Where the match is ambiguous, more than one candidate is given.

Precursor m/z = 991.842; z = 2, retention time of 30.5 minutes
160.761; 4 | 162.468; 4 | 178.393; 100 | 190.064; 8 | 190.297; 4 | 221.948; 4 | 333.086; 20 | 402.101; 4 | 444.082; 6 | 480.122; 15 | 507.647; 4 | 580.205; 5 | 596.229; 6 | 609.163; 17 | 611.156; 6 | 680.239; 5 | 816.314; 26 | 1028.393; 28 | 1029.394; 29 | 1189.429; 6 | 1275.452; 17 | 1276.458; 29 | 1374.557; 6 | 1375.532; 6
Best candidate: (cam)-C(cam)DM(ox)EVSC(cam)PDGYTC(cam)C(cam)R
Probability: 0.75
Lower-ranked matches: something else, 0.25
Measured neutral mass: 1981.669 Da
Fragment annotation:
  1029.39 y8 iso1
  1028.39 y8
  816.31 y6
  333.09 b2
  609.16 b4
  1275.45 y10
  480.12 b3
  190.06 a1
  596.23 y4

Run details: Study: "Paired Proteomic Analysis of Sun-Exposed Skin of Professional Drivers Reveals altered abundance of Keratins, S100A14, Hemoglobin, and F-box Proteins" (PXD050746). The material is from Homo sapiens. Recorded for this sample: material: facial skin (microdermabrasion sample). The digest was prepared with trypsin. Fragmentation: HCD; instrument: Orbitrap Fusion Lumos.